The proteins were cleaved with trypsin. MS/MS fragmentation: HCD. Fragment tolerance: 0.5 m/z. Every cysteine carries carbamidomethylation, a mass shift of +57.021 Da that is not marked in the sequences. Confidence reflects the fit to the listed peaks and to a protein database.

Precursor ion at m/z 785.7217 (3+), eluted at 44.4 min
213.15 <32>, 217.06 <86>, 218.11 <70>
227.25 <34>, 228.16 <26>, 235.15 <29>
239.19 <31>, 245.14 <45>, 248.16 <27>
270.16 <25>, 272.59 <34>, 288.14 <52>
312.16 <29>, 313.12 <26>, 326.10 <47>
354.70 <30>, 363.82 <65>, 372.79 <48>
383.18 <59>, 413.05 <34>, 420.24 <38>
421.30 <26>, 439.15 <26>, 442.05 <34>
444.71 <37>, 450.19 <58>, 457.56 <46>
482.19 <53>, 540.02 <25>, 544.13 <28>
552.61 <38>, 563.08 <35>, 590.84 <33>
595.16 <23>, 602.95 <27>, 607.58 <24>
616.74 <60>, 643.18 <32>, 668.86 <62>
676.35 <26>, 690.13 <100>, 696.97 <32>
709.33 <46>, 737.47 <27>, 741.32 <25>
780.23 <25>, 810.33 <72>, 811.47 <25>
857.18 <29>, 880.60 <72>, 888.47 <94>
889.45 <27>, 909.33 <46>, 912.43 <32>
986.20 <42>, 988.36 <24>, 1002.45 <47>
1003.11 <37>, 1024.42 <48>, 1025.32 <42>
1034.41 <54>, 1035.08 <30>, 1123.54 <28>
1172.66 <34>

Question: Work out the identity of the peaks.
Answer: y4 450.19, y5 563.08, y6 676.35, y8 888.47, y10 3+ 372.79, y11 1172.66, y12 2+ 668.86, y14 2+ 810.33, y16 2+ 912.43, y17 2+ 986.20, y18 2+ 1034.41, y18 3+ 690.13, b3 288.14, b3-H2O 270.16, y8 isotope 889.45

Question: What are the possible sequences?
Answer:
* TGEPFGFM(+15.99)HYGVKPDIITMAK, near certain

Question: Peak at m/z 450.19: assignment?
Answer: Ion y4 is the peak at m/z 450.19: the last 4 residues (TMAK), charge 1+.

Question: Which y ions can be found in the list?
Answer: y4, y5, y6, y8, y10, y11, y12, y14, y16, y17 and y18.